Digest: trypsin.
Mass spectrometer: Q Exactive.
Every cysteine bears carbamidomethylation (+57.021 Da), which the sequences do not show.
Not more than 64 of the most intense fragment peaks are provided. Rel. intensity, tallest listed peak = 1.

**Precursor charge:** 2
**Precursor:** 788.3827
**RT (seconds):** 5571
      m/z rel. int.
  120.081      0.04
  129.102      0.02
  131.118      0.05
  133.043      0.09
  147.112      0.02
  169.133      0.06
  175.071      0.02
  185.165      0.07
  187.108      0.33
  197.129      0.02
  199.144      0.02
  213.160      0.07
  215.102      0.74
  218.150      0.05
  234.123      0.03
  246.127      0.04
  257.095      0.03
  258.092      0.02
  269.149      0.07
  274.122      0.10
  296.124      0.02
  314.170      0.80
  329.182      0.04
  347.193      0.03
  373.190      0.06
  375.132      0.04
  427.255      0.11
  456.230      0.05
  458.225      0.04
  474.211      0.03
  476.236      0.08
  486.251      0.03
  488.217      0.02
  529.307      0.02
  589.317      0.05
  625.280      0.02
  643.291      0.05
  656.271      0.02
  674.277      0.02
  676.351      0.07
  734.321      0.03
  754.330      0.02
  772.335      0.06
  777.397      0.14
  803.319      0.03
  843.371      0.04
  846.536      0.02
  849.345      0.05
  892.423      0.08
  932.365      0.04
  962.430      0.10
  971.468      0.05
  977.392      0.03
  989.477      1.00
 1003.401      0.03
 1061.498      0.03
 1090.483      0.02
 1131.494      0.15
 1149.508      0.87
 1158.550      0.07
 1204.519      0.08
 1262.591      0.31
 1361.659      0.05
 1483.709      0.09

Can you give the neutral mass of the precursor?
Taking the proton mass 1.00728 off the m/z and then multiplying by 2 gives 1574.751 Da.

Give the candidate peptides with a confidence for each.
DVVICPDTSLEEAK 99%

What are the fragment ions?
129.102  y1-H2O
133.043  immonium C(cam)
147.112  y1
185.165  internal VI-CO
187.108  a2
199.144  internal VV
213.160  internal VI
215.102  b2
218.150  y2
246.127  internal IC-CO
258.092  internal CP
274.122  internal IC
314.170  b3
329.182  y3-H2O
347.193  y3
373.190  internal VIC
427.255  b4
458.225  y4-H2O
476.236  y4
589.317  y5
643.291  internal PDTSLE
676.351  y6
777.397  y7
892.423  y8
971.468  y9-H2O
989.477  y9
1131.494  y10-H2O
1149.508  y10
1262.591  y11
1361.659  y12

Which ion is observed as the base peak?
m/z 989.477 corresponds to y9, i.e. the last 9 residues (PDTSLEEAK), charge 1+.